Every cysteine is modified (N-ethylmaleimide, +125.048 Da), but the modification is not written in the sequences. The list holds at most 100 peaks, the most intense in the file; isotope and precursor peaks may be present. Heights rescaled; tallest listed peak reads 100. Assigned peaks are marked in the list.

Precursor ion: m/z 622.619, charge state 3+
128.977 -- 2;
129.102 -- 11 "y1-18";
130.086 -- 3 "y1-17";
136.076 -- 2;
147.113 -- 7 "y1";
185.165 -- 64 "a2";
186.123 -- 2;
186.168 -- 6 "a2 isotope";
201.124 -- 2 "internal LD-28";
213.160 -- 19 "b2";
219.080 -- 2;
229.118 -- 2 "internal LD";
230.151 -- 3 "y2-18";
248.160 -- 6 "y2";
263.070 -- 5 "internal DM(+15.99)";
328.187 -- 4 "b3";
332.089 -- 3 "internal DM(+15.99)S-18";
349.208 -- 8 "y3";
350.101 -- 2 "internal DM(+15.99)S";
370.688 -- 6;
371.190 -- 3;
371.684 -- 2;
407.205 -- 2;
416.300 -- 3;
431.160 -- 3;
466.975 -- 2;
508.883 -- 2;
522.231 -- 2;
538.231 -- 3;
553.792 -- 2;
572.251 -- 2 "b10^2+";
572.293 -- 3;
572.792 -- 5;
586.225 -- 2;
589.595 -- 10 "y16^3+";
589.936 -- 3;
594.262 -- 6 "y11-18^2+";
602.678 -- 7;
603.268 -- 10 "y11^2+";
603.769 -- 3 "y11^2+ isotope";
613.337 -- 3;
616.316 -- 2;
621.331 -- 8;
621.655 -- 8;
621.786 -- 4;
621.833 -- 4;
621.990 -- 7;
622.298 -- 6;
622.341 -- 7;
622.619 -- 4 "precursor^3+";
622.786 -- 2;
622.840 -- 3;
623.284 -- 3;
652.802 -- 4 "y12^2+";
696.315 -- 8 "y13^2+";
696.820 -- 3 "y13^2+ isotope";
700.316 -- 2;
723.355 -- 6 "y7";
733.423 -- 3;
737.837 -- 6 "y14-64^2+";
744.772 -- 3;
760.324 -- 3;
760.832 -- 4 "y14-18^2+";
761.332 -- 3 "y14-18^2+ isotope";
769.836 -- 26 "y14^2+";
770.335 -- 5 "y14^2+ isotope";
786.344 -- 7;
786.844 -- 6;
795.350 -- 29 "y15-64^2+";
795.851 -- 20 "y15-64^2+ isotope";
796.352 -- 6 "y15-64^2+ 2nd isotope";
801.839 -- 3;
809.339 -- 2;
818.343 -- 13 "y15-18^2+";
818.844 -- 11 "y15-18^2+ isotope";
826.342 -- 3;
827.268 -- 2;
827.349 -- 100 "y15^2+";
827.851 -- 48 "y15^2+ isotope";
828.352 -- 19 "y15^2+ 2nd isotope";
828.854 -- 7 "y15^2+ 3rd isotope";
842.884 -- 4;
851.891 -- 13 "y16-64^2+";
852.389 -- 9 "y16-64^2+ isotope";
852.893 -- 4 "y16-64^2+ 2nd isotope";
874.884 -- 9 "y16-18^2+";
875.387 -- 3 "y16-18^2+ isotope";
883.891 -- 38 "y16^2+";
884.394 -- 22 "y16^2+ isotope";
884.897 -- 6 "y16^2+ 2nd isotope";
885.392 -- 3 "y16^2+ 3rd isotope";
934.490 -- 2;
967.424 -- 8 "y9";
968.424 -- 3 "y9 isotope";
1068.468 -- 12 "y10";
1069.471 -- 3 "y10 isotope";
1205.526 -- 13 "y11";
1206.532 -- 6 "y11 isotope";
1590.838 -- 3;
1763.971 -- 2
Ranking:
- VLDM(+15.99)SVHTDETSGETTK (99%)
Modifications: oxidation on M4; Formula: C75H124N20O33S; Share of listed intensity explained: 80%; Backbone bonds with an ion: 12 of 16; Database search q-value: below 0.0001; Protein match: Kismet, isoform C (kis, B7Z002); Protein positions: 1945-1961; Measured neutral mass: 1864.835 Da; Stretches of unproven order: D9-E10, T11-E14

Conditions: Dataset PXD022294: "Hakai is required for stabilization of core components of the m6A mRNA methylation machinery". Taxon: Drosophila melanogaster. Experimental condition: strain: S2R+; material: cells; genotype: control knockdown (lacZ dsRNA). Protease: trypsin. These are HCD spectra acquired on Q Exactive Plus.